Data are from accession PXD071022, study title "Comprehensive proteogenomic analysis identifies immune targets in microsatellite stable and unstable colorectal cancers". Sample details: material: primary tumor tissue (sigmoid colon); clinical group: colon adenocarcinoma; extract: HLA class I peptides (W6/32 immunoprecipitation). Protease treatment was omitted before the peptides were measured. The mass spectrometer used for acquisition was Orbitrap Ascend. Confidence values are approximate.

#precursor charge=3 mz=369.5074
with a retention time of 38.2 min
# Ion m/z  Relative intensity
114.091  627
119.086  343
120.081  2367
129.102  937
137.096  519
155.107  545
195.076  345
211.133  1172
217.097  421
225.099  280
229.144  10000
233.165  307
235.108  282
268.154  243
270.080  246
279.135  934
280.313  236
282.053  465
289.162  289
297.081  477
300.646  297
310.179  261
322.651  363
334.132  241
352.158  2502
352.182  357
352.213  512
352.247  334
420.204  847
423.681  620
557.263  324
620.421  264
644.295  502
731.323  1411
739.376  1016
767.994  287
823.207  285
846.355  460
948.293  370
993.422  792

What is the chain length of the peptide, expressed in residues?
Number of residues: 9.

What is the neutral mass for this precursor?
1105.500 Da, calculated as (m/z − 1.00728) × 3.

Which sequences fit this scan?
1. LFDSSHNRM - 99%

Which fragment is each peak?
[(420.204, "y3"), (557.263, "y4"), (279.135, "y4^2+"), (644.295, "y5"), (322.651, "y5^2+"), (731.323, "y6"), (846.355, "y7"), (423.681, "y7^2+"), (993.422, "y8"), (233.165, "a2"), (120.081, "imm F")]

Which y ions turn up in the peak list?
y3, y4, y5, y6, y7 and y8.

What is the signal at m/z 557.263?
The ion y4 gives the peak at m/z 557.263; it corresponds to the last 4 residues (HNRM), charge 1+.